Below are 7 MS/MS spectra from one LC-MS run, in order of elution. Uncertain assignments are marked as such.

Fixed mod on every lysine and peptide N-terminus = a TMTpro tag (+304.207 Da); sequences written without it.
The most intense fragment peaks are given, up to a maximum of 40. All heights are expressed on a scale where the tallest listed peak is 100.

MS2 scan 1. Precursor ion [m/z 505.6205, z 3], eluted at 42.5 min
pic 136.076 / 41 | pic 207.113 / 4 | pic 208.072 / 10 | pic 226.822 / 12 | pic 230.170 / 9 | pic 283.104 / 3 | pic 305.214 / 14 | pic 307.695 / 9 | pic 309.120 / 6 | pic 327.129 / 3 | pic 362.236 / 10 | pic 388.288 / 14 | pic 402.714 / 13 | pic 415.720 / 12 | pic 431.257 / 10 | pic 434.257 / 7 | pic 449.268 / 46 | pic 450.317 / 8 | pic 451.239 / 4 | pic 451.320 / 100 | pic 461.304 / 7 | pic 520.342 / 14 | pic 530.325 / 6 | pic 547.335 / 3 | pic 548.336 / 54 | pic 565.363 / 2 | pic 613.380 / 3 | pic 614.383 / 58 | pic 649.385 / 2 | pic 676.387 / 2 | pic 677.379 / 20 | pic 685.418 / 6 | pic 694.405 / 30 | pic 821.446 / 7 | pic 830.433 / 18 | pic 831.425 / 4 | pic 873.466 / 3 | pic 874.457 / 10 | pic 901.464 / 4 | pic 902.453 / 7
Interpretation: unidentified

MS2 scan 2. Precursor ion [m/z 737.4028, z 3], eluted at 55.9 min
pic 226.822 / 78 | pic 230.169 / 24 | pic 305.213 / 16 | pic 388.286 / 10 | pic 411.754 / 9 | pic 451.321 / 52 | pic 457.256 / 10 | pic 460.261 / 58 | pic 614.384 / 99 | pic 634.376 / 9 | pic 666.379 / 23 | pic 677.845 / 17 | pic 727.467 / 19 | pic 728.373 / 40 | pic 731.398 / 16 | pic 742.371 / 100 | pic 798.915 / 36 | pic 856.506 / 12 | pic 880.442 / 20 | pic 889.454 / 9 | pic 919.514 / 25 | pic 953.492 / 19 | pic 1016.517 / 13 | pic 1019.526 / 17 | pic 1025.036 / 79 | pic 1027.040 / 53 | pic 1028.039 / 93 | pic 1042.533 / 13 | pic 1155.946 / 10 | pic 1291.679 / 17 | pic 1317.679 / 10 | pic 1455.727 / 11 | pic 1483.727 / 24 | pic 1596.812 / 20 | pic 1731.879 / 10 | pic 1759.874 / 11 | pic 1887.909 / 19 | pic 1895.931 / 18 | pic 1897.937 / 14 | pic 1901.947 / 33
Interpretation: TLREN[+0.9840]GTYNEIYK
Estimated confidence: leaning, 80%
Other contenders: another sequence or form (doubtful, 20%)
Peak annotations:
pic 226.822 / 78 "n/a" | pic 230.169 / 24 "n/a" | pic 305.213 / 16 "cleaved tag" | pic 388.286 / 10 "n/a" | pic 411.754 / 9 "n/a" | pic 451.321 / 52 "y1" | pic 457.256 / 10 "n/a" | pic 460.261 / 58 "b5 2+" | pic 614.384 / 99 "y2" | pic 634.376 / 9 "n/a" | pic 666.379 / 23 "n/a" | pic 677.845 / 17 "b9 2+" | pic 727.467 / 19 "y3" | pic 728.373 / 40 "n/a" | pic 731.398 / 16 "prec-H2O 3+" | pic 742.371 / 100 "b10 2+" | pic 798.915 / 36 "b11 2+" | pic 856.506 / 12 "y4" | pic 880.442 / 20 "b12 2+" | pic 889.454 / 9 "n/a" | pic 919.514 / 25 "b5" | pic 953.492 / 19 "n/a" | pic 1016.517 / 13 "n/a" | pic 1019.526 / 17 "n/a" | pic 1025.036 / 79 "n/a" | pic 1027.040 / 53 "n/a" | pic 1028.039 / 93 "n/a" | pic 1042.533 / 13 "n/a" | pic 1155.946 / 10 "n/a" | pic 1291.679 / 17 "y8" | pic 1317.679 / 10 "n/a" | pic 1455.727 / 11 "a10" | pic 1483.727 / 24 "b10" | pic 1596.812 / 20 "b11" | pic 1731.879 / 10 "a12" | pic 1759.874 / 11 "b12" | pic 1887.909 / 19 "n/a" | pic 1895.931 / 18 "n/a" | pic 1897.937 / 14 "n/a" | pic 1901.947 / 33 "n/a"

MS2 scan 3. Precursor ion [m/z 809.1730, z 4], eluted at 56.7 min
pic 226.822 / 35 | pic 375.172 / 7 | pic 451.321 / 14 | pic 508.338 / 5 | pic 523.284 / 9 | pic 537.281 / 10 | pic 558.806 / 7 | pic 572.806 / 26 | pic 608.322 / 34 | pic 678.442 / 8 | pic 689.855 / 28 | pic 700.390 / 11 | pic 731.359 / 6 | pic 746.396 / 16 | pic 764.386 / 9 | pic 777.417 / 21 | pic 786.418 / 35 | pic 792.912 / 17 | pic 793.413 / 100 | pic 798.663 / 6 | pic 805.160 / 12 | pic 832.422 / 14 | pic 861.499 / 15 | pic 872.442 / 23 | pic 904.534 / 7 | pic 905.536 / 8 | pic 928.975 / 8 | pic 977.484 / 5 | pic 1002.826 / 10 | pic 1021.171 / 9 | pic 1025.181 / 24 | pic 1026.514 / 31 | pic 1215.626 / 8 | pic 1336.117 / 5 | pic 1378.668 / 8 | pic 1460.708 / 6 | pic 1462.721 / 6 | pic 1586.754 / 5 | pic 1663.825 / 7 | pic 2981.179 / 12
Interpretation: RTD[-18.0106]AQNTAAYIGNGDRAETYTGGLK
Estimated confidence: doubtful, 15%
Other contenders: RT[-18.0106]DAQNTAAYIGNGDRAETYTGGLK (doubtful, 10%); RTDAQNT[-18.0106]AAYIGNGDRAETYTGGLK (doubtful, 10%); another sequence or form (leaning, 65%)
Peak annotations (best match):
pic 226.822 / 35 "n/a" | pic 375.172 / 7 "n/a" | pic 451.321 / 14 "y1" | pic 508.338 / 5 "n/a" | pic 523.284 / 9 "n/a" | pic 537.281 / 10 "b7 2+" | pic 558.806 / 7 "n/a" | pic 572.806 / 26 "b8 2+" | pic 608.322 / 34 "b9 2+" | pic 678.442 / 8 "y4" | pic 689.855 / 28 "b10 2+" | pic 700.390 / 11 "y10 2+" | pic 731.359 / 6 "n/a" | pic 746.396 / 16 "b11 2+" | pic 764.386 / 9 "n/a" | pic 777.417 / 21 "y12-H2O 2+" | pic 786.418 / 35 "y12 2+" | pic 792.912 / 17 "n/a" | pic 793.413 / 100 "n/a" | pic 798.663 / 6 "n/a" | pic 805.160 / 12 "n/a" | pic 832.422 / 14 "n/a" | pic 861.499 / 15 "n/a" | pic 872.442 / 23 "n/a" | pic 904.534 / 7 "n/a" | pic 905.536 / 8 "n/a" | pic 928.975 / 8 "n/a" | pic 977.484 / 5 "n/a" | pic 1002.826 / 10 "n/a" | pic 1021.171 / 9 "n/a" | pic 1025.181 / 24 "n/a" | pic 1026.514 / 31 "n/a" | pic 1215.626 / 8 "b9" | pic 1336.117 / 5 "n/a" | pic 1378.668 / 8 "y24-NH3 2+" | pic 1460.708 / 6 "n/a" | pic 1462.721 / 6 "n/a" | pic 1586.754 / 5 "n/a" | pic 1663.825 / 7 "n/a" | pic 2981.179 / 12 "n/a"

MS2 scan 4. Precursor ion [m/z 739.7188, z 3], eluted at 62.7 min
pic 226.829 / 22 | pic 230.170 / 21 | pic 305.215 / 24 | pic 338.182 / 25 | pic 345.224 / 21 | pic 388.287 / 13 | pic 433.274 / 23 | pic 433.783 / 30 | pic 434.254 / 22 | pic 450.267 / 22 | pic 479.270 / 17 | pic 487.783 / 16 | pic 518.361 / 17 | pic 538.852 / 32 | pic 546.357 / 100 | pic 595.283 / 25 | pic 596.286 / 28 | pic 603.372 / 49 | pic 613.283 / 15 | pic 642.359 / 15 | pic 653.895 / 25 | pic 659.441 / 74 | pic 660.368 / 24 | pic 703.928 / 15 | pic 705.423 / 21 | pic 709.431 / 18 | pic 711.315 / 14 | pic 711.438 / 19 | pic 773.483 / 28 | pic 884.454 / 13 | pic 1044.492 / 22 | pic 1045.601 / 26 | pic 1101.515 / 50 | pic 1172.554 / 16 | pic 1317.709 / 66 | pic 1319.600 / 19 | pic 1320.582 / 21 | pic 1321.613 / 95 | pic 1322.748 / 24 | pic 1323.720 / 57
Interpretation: AGLINSGGAAGGETD[-18.0106]LSDAVR
Estimated confidence: doubtful, 15%
Other contenders: AGLINSGGAAGGET[-18.0106]DLSDAVR (doubtful, 10%); AGLINSGGAAGGETDLSD[-18.0106]AVR (doubtful, 5%); AGLINSGGAAGGE[-18.0106]TDLSDAVR (doubtful, 5%); another sequence or form (leaning, 65%)
Peak annotations (best match):
pic 226.829 / 22 "n/a" | pic 230.170 / 21 "n/a" | pic 305.215 / 24 "cleaved tag" | pic 338.182 / 25 "n/a" | pic 345.224 / 21 "y3" | pic 388.287 / 13 "n/a" | pic 433.274 / 23 "b2" | pic 433.783 / 30 "n/a" | pic 434.254 / 22 "n/a" | pic 450.267 / 22 "n/a" | pic 479.270 / 17 "n/a" | pic 487.783 / 16 "n/a" | pic 518.361 / 17 "a3" | pic 538.852 / 32 "n/a" | pic 546.357 / 100 "b3" | pic 595.283 / 25 "n/a" | pic 596.286 / 28 "n/a" | pic 603.372 / 49 "n/a" | pic 613.283 / 15 "n/a" | pic 642.359 / 15 "y6-H2O" | pic 653.895 / 25 "n/a" | pic 659.441 / 74 "b4" | pic 660.368 / 24 "y6" | pic 703.928 / 15 "n/a" | pic 705.423 / 21 "n/a" | pic 709.431 / 18 "n/a" | pic 711.315 / 14 "n/a" | pic 711.438 / 19 "n/a" | pic 773.483 / 28 "b5" | pic 884.454 / 13 "n/a" | pic 1044.492 / 22 "y10" | pic 1045.601 / 26 "b9" | pic 1101.515 / 50 "y11" | pic 1172.554 / 16 "y12" | pic 1317.709 / 66 "n/a" | pic 1319.600 / 19 "n/a" | pic 1320.582 / 21 "n/a" | pic 1321.613 / 95 "n/a" | pic 1322.748 / 24 "n/a" | pic 1323.720 / 57 "n/a"

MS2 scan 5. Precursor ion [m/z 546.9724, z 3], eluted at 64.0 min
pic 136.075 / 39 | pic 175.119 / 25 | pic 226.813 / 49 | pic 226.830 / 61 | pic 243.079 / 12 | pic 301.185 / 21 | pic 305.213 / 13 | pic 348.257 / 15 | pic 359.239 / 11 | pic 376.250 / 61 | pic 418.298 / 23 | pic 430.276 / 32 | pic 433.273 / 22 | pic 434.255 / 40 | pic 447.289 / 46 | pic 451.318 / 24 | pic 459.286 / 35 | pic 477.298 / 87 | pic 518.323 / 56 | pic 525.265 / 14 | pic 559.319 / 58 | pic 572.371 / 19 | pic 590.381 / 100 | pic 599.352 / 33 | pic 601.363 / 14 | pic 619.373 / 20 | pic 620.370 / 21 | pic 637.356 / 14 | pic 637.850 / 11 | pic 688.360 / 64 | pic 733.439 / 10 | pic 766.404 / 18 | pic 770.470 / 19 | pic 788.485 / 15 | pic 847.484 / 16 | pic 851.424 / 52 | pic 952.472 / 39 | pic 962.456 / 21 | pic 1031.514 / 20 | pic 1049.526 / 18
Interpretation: ATLPTYEEAIAR
Estimated confidence: confident, 99%
Peak annotations:
pic 136.075 / 39 "imm(Y)" | pic 175.119 / 25 "y1" | pic 226.813 / 49 "n/a" | pic 226.830 / 61 "n/a" | pic 243.079 / 12 "n/a" | pic 301.185 / 21 "n/a" | pic 305.213 / 13 "cleaved tag" | pic 348.257 / 15 "a1" | pic 359.239 / 11 "y3" | pic 376.250 / 61 "b1" | pic 418.298 / 23 "n/a" | pic 430.276 / 32 "y4" | pic 433.273 / 22 "n/a" | pic 434.255 / 40 "n/a" | pic 447.289 / 46 "n/a" | pic 451.318 / 24 "n/a" | pic 459.286 / 35 "b2-H2O" | pic 477.298 / 87 "b2" | pic 518.323 / 56 "n/a" | pic 525.265 / 14 "y9 2+" | pic 559.319 / 58 "y5" | pic 572.371 / 19 "b3-H2O" | pic 590.381 / 100 "b3" | pic 599.352 / 33 "n/a" | pic 601.363 / 14 "n/a" | pic 619.373 / 20 "n/a" | pic 620.370 / 21 "n/a" | pic 637.356 / 14 "n/a" | pic 637.850 / 11 "n/a" | pic 688.360 / 64 "y6" | pic 733.439 / 10 "n/a" | pic 766.404 / 18 "n/a" | pic 770.470 / 19 "b5-H2O" | pic 788.485 / 15 "b5" | pic 847.484 / 16 "n/a" | pic 851.424 / 52 "y7" | pic 952.472 / 39 "y8" | pic 962.456 / 21 "n/a" | pic 1031.514 / 20 "y9-H2O" | pic 1049.526 / 18 "y9"

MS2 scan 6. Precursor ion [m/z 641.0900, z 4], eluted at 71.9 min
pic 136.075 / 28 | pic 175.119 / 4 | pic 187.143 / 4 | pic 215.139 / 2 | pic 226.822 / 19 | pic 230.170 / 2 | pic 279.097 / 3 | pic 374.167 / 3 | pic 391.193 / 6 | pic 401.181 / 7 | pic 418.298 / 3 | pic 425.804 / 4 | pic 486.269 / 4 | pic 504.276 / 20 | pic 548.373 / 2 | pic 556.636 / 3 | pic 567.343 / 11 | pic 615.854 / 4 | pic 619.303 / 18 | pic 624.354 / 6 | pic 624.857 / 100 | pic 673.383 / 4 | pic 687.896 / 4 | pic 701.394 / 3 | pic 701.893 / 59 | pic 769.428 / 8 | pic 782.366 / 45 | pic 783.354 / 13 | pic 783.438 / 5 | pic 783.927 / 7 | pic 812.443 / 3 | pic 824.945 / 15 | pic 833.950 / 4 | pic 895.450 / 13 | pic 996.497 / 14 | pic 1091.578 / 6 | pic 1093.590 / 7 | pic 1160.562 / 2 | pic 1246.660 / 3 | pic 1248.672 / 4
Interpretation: LKD[-18.0106]GEDPGYTLYDLSER
Estimated confidence: tentative, 60%
Other contenders: LKDGE[-18.0106]DPGYTLYDLSER (doubtful, 25%); another sequence or form (doubtful, 15%)
Peak annotations (best match):
pic 136.075 / 28 "imm(Y)" | pic 175.119 / 4 "y1" | pic 187.143 / 4 "int. TL-CO" | pic 215.139 / 2 "int. TL" | pic 226.822 / 19 "n/a" | pic 230.170 / 2 "n/a" | pic 279.097 / 3 "int. YD" | pic 374.167 / 3 "y3-NH3" | pic 391.193 / 6 "y3" | pic 401.181 / 7 "n/a" | pic 418.298 / 3 "b1" | pic 425.804 / 4 "b2 2+" | pic 486.269 / 4 "y4-H2O" | pic 504.276 / 20 "y4" | pic 548.373 / 2 "n/a" | pic 556.636 / 3 "n/a" | pic 567.343 / 11 "b5 2+" | pic 615.854 / 4 "b6-H2O 2+" | pic 619.303 / 18 "y5" | pic 624.354 / 6 "n/a" | pic 624.857 / 100 "b6 2+" | pic 673.383 / 4 "b7 2+" | pic 687.896 / 4 "n/a" | pic 701.394 / 3 "n/a" | pic 701.893 / 59 "b8 2+" | pic 769.428 / 8 "n/a" | pic 782.366 / 45 "y6" | pic 783.354 / 13 "n/a" | pic 783.438 / 5 "n/a" | pic 783.927 / 7 "n/a" | pic 812.443 / 3 "n/a" | pic 824.945 / 15 "b10-H2O 2+" | pic 833.950 / 4 "b10 2+" | pic 895.450 / 13 "y7" | pic 996.497 / 14 "y8" | pic 1091.578 / 6 "n/a" | pic 1093.590 / 7 "n/a" | pic 1160.562 / 2 "n/a" | pic 1246.660 / 3 "n/a" | pic 1248.672 / 4 "n/a"

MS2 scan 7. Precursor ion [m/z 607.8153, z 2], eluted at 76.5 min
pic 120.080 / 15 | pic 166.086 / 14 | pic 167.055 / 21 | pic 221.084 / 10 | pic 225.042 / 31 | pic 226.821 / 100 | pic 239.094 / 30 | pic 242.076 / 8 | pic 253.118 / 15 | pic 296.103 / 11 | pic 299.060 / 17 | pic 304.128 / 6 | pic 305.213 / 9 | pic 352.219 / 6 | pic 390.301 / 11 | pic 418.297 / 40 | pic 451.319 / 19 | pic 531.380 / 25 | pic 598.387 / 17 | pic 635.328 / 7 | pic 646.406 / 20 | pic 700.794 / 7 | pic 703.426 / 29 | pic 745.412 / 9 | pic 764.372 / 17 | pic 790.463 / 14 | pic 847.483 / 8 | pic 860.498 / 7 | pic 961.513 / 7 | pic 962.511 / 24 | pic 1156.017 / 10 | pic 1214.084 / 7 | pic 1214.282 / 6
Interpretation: LLDGSGDSF
Estimated confidence: confident, 99%
Peak annotations:
pic 120.080 / 15 "imm(F)" | pic 166.086 / 14 "y1" | pic 167.055 / 21 "n/a" | pic 221.084 / 10 "n/a" | pic 225.042 / 31 "n/a" | pic 226.821 / 100 "n/a" | pic 239.094 / 30 "n/a" | pic 242.076 / 8 "n/a" | pic 253.118 / 15 "y2" | pic 296.103 / 11 "n/a" | pic 299.060 / 17 "n/a" | pic 304.128 / 6 "n/a" | pic 305.213 / 9 "cleaved tag" | pic 352.219 / 6 "n/a" | pic 390.301 / 11 "a1" | pic 418.297 / 40 "b1" | pic 451.319 / 19 "n/a" | pic 531.380 / 25 "b2" | pic 598.387 / 17 "n/a" | pic 635.328 / 7 "n/a" | pic 646.406 / 20 "b3" | pic 700.794 / 7 "n/a" | pic 703.426 / 29 "b4" | pic 745.412 / 9 "n/a" | pic 764.372 / 17 "n/a" | pic 790.463 / 14 "b5" | pic 847.483 / 8 "b6" | pic 860.498 / 7 "n/a" | pic 961.513 / 7 "n/a" | pic 962.511 / 24 "b7" | pic 1156.017 / 10 "n/a" | pic 1214.084 / 7 "n/a" | pic 1214.282 / 6 "n/a"

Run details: Protease for the digest: trypsin. Tandem mass spectra were obtained on Orbitrap Fusion Lumos.